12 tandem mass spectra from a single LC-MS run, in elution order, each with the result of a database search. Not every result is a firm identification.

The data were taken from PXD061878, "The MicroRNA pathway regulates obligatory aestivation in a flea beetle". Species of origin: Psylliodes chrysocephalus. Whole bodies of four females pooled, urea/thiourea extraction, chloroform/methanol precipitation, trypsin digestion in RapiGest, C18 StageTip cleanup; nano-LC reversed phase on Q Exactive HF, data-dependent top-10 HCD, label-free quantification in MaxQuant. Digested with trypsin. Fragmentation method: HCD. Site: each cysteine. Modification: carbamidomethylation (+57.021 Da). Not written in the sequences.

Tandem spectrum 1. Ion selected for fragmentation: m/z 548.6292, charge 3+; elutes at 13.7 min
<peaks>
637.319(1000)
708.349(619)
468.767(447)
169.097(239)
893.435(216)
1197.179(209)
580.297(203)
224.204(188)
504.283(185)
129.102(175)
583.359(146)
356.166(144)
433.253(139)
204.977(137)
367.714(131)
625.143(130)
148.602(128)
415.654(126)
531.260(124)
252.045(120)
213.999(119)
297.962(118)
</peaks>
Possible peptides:
1. KKPASAPAGGAAGASSTSK	90%
Peak labels: 129.102 -> b2²⁺; 169.097 -> internal PA; 367.714 -> b8-NH3²⁺; 433.253 -> b10²⁺; 468.767 -> b11²⁺; 504.283 -> b12²⁺; 531.260 -> y13²⁺; 580.297 -> y6; 583.359 -> b6; 637.319 -> y7; 708.349 -> y8; 893.435 -> y11

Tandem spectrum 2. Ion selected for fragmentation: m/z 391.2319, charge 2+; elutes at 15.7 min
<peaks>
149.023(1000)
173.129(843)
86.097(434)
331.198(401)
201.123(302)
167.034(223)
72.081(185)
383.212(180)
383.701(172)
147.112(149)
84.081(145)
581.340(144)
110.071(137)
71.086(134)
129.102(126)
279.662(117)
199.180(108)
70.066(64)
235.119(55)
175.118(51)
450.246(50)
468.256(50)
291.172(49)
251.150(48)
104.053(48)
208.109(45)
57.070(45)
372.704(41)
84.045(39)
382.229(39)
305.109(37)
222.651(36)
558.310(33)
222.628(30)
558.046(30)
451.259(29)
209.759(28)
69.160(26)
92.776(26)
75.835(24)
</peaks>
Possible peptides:
1. SLLHPSK	50%
2. something else	50%
Peak labels: 70.066 -> imm(P); 84.081 -> imm(K-NH3); 86.097 -> imm(L/I); 110.071 -> imm(H); 129.102 -> y1-H2O; 147.112 -> y1; 173.129 -> a2; 201.123 -> b2; 235.119 -> internal HP; 251.150 -> internal LH; 291.172 -> y5²⁺; 331.198 -> y3; 382.229 -> precursor-H2O²⁺; 450.246 -> y4-H2O; 451.259 -> b4; 468.256 -> y4; 581.340 -> y5

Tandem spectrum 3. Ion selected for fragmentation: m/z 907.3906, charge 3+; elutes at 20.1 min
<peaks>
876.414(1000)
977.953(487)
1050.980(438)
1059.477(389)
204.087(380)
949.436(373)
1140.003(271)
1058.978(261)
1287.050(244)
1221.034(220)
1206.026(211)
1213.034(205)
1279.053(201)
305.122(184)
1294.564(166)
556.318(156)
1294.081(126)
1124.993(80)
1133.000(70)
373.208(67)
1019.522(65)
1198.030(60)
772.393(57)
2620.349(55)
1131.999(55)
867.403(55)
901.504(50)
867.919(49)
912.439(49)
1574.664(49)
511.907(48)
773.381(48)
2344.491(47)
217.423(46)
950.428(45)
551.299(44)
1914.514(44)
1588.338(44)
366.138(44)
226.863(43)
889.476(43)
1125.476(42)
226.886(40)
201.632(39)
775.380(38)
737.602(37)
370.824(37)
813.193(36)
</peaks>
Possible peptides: no peptide assigned

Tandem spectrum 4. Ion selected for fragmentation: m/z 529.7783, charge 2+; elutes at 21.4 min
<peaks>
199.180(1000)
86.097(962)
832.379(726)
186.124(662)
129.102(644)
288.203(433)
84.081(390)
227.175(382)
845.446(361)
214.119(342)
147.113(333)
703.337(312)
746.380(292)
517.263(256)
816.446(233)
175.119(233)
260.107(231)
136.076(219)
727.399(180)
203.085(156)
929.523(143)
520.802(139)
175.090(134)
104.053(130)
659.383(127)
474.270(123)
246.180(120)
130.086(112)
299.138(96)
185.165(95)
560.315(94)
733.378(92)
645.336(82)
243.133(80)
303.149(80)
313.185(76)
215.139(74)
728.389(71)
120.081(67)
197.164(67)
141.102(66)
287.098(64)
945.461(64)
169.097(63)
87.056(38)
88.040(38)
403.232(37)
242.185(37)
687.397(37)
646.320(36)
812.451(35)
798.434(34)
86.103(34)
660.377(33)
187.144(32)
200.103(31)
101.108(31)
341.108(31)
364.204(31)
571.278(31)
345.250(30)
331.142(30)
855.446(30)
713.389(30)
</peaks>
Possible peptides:
1. IIEGGDADIR	95%
Peak labels: 86.097 -> imm(L/I); 88.040 -> imm(D); 175.119 -> y1; 199.180 -> a2; 227.175 -> b2; 288.203 -> y2; 403.232 -> y3; 474.270 -> y4; 571.278 -> y5-H2O; 646.320 -> y6; 703.337 -> y7; 832.379 -> y8; 945.461 -> y9
Likely also present: KIEVQDVVK, 2+, precursor 529.32. Ions: 147.113 -> y1; 242.185 -> b2; 246.180 -> y2; 345.250 -> y3; 812.451 -> b7; 816.446 -> y7; 929.523 -> y8

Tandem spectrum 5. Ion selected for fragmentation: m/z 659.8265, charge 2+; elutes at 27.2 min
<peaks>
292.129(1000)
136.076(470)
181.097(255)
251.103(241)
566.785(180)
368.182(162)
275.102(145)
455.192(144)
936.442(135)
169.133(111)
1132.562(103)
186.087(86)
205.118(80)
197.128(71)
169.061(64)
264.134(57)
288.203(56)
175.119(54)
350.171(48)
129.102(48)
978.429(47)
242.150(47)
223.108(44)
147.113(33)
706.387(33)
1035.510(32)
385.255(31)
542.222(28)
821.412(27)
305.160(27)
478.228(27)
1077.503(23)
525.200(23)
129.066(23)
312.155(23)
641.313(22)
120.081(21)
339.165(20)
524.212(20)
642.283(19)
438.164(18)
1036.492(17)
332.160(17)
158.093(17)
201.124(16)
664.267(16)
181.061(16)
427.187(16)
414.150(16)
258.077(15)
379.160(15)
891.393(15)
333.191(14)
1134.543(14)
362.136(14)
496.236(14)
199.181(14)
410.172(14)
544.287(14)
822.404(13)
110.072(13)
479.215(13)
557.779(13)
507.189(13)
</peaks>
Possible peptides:
1. AAVVSNINDMER	70%
2. something else	30%
Peak labels: 158.093 -> y1-NH3; 175.119 -> y1; 242.150 -> b3; 664.267 -> y5; 891.393 -> y7; 978.429 -> y8; 1077.503 -> y9

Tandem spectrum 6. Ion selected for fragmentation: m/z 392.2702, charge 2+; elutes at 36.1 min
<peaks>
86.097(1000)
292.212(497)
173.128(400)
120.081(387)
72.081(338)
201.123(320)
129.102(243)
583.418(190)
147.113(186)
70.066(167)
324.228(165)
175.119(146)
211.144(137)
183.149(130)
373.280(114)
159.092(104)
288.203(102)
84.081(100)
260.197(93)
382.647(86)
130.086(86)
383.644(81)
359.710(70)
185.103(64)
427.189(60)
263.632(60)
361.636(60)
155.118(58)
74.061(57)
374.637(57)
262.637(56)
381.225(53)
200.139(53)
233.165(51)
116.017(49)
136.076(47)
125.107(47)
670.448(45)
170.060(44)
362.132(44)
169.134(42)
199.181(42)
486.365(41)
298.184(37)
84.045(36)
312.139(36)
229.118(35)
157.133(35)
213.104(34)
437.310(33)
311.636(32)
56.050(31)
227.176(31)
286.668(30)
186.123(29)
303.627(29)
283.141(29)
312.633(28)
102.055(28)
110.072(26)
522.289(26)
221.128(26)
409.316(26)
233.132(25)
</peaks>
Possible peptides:
1. LSPILLK	65%
2. ISPILLK	25%
Peak labels (best match): 70.066 -> imm(P); 84.081 -> imm(K-NH3); 86.097 -> imm(L/I); 129.102 -> y1-H2O; 130.086 -> y1-NH3; 147.113 -> y1; 173.128 -> a2; 183.149 -> internal PI-CO; 199.181 -> internal IL-CO; 201.123 -> b2; 211.144 -> internal PI; 227.176 -> internal IL; 260.197 -> y2; 292.212 -> y5²⁺; 324.228 -> internal PIL; 373.280 -> y3; 437.310 -> internal PILL; 486.365 -> y4; 583.418 -> y5; 670.448 -> y6

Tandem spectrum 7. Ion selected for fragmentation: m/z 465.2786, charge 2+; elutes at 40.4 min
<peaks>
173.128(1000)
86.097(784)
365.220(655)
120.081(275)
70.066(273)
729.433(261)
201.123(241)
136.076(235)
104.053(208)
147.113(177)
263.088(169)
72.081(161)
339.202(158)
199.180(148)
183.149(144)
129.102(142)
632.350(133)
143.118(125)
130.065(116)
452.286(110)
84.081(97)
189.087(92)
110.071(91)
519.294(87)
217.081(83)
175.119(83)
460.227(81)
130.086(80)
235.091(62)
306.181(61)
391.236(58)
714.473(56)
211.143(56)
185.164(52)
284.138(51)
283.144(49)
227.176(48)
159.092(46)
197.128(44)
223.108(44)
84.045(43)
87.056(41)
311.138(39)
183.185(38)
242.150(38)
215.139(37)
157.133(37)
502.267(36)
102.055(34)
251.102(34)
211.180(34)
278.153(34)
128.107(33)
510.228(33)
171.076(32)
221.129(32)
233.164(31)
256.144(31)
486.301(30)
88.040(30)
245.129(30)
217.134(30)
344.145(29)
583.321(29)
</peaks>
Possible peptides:
1. SIPLQLMK	80%
2. something else	20%
Peak labels: 70.066 -> imm(P); 84.045 -> imm(Q-NH3); 84.081 -> imm(K-NH3); 86.097 -> imm(L/I); 104.053 -> imm(M); 129.102 -> y1-H2O; 130.086 -> y1-NH3; 147.113 -> y1; 173.128 -> a2; 183.149 -> internal IP-CO; 201.123 -> b2; 211.143 -> internal IP; 242.150 -> internal LQ; 245.129 -> internal LM; 278.153 -> y2; 339.202 -> internal PLQ; 365.220 -> y6²⁺; 391.236 -> y3; 452.286 -> internal IPLQ; 502.267 -> y4-NH3; 519.294 -> y4; 729.433 -> y6

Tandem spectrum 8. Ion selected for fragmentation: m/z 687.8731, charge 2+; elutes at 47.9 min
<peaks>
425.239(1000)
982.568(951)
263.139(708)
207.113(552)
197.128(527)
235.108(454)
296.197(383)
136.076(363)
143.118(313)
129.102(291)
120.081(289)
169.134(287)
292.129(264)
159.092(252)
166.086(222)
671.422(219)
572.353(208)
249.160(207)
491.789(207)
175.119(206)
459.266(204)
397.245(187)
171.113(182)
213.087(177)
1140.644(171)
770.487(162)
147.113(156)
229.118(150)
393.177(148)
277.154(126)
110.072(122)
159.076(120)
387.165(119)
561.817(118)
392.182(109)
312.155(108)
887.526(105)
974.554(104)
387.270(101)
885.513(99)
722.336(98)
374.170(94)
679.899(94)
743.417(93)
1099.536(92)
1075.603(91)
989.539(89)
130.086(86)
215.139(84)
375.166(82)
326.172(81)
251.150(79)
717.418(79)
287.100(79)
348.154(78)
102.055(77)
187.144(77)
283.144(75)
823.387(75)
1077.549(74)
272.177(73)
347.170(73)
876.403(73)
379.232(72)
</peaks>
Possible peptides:
1. SFGTPDVVIGQVR	99%
Peak labels: 120.081 -> imm(F); 175.119 -> y1; 207.113 -> a2; 235.108 -> b2; 292.129 -> b3; 312.155 -> internal PDV; 375.166 -> b4-H2O; 393.177 -> b4; 459.266 -> y4; 491.789 -> y9²⁺; 561.817 -> y11-H2O²⁺; 572.353 -> y5; 671.422 -> y6; 770.487 -> y7; 885.513 -> y8; 982.568 -> y9; 1140.644 -> y11

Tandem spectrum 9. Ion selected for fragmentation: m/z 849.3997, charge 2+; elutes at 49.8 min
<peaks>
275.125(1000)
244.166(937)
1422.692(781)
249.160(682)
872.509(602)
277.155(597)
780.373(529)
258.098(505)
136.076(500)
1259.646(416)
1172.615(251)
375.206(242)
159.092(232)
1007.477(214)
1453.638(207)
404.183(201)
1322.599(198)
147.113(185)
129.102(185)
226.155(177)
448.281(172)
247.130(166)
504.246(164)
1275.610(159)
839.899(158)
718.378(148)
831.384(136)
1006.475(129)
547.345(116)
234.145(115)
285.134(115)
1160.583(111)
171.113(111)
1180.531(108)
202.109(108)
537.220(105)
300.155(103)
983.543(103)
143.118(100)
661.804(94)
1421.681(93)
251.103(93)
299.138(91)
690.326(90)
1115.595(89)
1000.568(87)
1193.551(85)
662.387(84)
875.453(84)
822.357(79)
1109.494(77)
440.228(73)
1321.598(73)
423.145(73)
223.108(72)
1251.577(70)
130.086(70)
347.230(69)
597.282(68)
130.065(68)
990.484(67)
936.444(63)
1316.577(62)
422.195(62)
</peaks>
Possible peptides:
1. AVEFAANETEMNMLK	80%
2. something else	20%
Peak labels: 129.102 -> y1-H2O; 130.086 -> y1-NH3; 143.118 -> a2; 147.113 -> y1; 171.113 -> b2; 300.155 -> b3; 1109.494 -> y9; 1180.531 -> y10; 1251.577 -> y11

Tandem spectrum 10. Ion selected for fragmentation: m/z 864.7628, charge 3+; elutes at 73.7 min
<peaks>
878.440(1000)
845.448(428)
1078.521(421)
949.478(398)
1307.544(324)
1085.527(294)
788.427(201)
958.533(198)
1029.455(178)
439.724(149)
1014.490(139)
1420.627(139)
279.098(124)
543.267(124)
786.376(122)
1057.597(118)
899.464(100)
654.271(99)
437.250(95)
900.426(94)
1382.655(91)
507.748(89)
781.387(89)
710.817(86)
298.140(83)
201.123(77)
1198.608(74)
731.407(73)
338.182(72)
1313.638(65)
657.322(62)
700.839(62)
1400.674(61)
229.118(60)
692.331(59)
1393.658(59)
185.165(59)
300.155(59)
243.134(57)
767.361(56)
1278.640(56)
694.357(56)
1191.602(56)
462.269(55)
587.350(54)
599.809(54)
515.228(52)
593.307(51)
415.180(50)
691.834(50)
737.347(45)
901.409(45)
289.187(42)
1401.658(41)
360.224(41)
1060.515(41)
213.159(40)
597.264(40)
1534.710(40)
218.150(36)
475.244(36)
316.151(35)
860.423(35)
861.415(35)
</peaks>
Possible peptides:
1. SIHVSFDIDALDSLEAPSTMTSVR isolated at M+1	90%
Peak labels: 201.123 -> b2; 229.118 -> internal DI; 243.134 -> internal LE; 298.140 -> internal EAP; 300.155 -> internal IDA; 316.151 -> internal LDS; 338.182 -> b3; 415.180 -> internal DIDA; 437.250 -> b4; 439.724 -> y8²⁺; 462.269 -> y4; 475.244 -> y9²⁺; 507.748 -> b9²⁺; 543.267 -> b10²⁺; 593.307 -> y5; 599.809 -> b11²⁺; 657.322 -> b12²⁺; 691.834 -> b13-H2O²⁺; 692.331 -> b13-H2O²⁺+i; 694.357 -> y6; 700.839 -> b13²⁺; 781.387 -> y7; 786.376 -> b7; 860.423 -> y8-H2O; 861.415 -> y8-NH3; 878.440 -> y8; 899.464 -> b8; 949.478 -> y9; 1014.490 -> b9; 1060.515 -> y10-H2O; 1078.521 -> y10; 1085.527 -> b10; 1191.602 -> y11; 1198.608 -> b11; 1278.640 -> y12; 1313.638 -> b12; 1382.655 -> b13-H2O; 1393.658 -> y13; 1400.674 -> b13

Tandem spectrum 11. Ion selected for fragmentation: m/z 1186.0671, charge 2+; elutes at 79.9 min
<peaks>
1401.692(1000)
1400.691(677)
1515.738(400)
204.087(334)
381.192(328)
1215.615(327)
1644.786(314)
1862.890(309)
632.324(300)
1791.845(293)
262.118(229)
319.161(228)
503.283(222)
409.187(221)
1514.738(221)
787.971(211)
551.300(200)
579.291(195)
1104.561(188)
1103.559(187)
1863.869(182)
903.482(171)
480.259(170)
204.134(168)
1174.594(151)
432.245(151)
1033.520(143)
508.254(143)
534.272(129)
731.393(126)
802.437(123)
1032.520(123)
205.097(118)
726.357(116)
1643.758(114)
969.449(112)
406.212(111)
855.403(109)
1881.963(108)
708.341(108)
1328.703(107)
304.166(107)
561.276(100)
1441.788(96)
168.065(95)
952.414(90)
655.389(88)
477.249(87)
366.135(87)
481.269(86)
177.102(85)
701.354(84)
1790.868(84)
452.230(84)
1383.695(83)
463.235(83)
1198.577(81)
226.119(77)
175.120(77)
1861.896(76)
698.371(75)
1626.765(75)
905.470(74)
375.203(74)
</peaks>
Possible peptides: no reliable match

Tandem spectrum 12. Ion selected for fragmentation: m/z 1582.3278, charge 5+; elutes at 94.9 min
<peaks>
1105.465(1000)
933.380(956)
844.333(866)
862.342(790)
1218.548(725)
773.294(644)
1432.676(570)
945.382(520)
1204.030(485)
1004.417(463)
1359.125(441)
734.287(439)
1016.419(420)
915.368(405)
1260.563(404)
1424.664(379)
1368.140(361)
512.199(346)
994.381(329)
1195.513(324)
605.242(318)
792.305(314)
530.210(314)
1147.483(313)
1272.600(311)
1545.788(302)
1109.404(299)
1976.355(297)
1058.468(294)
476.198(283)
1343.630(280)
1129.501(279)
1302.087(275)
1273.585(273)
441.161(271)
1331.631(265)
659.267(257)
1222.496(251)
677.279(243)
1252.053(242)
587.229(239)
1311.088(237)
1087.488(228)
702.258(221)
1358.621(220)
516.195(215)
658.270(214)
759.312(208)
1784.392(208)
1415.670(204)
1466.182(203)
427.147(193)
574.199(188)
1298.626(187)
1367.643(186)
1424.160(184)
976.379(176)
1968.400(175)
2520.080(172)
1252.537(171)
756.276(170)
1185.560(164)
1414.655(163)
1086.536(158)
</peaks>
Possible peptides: no peptide assigned